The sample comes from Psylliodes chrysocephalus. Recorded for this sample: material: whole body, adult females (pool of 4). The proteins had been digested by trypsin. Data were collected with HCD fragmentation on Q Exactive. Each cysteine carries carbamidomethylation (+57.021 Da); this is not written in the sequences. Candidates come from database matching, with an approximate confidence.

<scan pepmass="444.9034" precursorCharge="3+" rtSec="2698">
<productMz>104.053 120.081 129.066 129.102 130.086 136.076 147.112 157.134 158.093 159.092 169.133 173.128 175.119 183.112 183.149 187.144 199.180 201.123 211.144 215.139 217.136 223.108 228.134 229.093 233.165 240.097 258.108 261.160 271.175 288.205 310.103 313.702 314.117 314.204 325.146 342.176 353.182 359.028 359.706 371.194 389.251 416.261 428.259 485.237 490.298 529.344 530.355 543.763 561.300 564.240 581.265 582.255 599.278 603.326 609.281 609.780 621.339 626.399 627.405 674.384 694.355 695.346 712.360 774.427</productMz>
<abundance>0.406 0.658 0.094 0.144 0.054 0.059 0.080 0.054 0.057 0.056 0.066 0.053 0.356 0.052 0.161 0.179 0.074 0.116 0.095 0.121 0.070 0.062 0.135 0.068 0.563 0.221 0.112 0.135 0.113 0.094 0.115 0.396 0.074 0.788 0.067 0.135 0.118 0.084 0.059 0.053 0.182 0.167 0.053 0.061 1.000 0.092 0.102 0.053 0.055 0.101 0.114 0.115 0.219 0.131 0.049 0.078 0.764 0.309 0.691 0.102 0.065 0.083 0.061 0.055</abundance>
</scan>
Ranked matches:
1. EQLNNLMTTLR (confidence 0.99)
Chemical formula: C55H97N17O19S
Matched intensity: 39%
Backbone bonds with an ion: 9 of 10
Protein match: Myosin heavy chain, muscle (PSYICH_LOCUS1747, A0A9P0CBR1)
Protein's organism: Psylliodes chrysocephalus
Stretches of unproven order: E1-Q2
Matched peaks:
| m/z | ion |
|---|---|
| 104.053 | imm. M |
| 158.093 | y1-NH3+ |
| 175.119 | y1+ |
| 240.097 | b2-H2O+ |
| 258.108 | b2+ |
| 271.175 | y2-NH3+ |
| 288.205 | y2+ |
| 342.176 | int. LNN |
| 353.182 | b3-H2O+ |
| 371.194 | b3+ |
| 389.251 | y3+ |
| 485.237 | b4+ |
| 490.298 | y4+ |
| 581.265 | b5-H2O+ |
| 582.255 | b5-NH3+ |
| 599.278 | b5+ |
| 603.326 | y5-H2O+ |
| 621.339 | y5+ |
| 694.355 | b6-H2O+ |
| 712.360 | b6+ |